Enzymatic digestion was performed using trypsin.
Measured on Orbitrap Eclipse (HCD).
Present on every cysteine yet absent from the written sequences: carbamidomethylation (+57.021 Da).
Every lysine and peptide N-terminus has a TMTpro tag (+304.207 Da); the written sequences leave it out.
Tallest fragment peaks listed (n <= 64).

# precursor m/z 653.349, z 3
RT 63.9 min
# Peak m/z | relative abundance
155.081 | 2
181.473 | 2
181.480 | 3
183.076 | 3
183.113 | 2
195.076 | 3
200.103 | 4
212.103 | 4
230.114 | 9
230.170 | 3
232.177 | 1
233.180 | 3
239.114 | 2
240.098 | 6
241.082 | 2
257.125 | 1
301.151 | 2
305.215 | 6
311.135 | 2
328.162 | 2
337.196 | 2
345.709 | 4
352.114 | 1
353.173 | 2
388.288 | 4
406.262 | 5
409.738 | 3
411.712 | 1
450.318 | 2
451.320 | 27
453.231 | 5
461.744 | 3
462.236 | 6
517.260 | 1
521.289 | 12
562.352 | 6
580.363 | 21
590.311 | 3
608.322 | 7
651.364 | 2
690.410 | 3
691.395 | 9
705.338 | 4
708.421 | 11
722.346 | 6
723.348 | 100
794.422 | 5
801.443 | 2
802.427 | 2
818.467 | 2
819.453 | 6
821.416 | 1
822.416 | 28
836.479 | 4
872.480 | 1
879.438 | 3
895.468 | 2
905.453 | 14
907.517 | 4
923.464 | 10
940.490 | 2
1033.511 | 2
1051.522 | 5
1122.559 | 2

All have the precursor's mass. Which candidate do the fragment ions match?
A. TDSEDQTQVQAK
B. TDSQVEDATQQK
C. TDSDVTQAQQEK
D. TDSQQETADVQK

C, i.e. TDSDVTQAQQEK.

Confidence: very strong
Annotated peaks:
- 451.320: y1
- 580.363: y2
- 708.421: y3
- 836.479: y4
- 907.517: y5
- 406.262: b1
- 521.289: b2
- 608.322: b3
- 723.348: b4
- 822.416: b5
- 923.464: b6
- 1051.522: b7
- 1122.559: b8
- 562.352: y2-H2O
- 690.410: y3-H2O
- 691.395: y3-NH3
- 345.709: y3-H2O(2+)
- 818.467: y4-H2O
- 819.453: y4-NH3
- 409.738: y4-H2O(2+)
- 590.311: b3-H2O
- 705.338: b4-H2O
- 905.453: b6-H2O
- 1033.511: b7-H2O
- 794.422: a5
- 895.468: a6
- 200.103: internal-QA
- 212.103: internal-TQ-H2O
- 230.114: internal-TQ
- 257.125: internal-QQ
- 301.151: internal-TQA
- 328.162: internal-QAQ
- 305.215: tag ion